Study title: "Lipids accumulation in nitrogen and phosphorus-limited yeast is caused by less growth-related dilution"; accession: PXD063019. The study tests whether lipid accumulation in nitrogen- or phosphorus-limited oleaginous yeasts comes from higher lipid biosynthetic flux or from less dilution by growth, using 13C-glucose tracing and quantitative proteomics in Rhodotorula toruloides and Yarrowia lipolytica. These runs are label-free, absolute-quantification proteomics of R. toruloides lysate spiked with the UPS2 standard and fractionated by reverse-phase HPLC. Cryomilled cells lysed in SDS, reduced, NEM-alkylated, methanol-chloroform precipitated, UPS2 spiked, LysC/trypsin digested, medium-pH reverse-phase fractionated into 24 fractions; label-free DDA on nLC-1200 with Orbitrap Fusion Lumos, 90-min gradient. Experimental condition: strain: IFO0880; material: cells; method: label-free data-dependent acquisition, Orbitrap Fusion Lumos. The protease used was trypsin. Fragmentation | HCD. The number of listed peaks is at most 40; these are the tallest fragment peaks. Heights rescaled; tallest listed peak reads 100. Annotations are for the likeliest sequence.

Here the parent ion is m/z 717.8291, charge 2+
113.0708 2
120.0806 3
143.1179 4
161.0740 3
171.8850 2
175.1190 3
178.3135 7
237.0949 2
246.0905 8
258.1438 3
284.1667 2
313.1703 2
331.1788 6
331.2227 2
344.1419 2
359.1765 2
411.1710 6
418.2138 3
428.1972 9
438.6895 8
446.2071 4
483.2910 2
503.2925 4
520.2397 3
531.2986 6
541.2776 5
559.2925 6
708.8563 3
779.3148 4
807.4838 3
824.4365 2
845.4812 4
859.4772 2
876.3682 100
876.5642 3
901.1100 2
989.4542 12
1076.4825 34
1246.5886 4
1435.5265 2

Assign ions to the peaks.
175.1190 = y1; 520.2397 = y4; 779.3148 = y7; 876.3682 = y8; 438.6895 = y8(2+); 989.4542 = y9; 1076.4825 = y10; 1246.5886 = y12; 246.0905 = b3; 359.1765 = b4; 446.2071 = b5; 559.2925 = b6; 428.1972 = b5-H2O; 541.2776 = b6-H2O; 161.0740 = a2; 331.1788 = a4; 418.2138 = a5; 531.2986 = a6; 258.1438 = int(GIS)

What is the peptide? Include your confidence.
GMGISLPGSDESER
Probability correct: 0.99

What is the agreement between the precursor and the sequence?
Theoretical m/z 717.8301; mass error -1.4 ppm.

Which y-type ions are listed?
y1, y4, y7, y8, y9, y10 and y12.

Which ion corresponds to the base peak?
m/z 876.3682 represents y8, namely the last 8 residues (PGSDESER), charge 1+.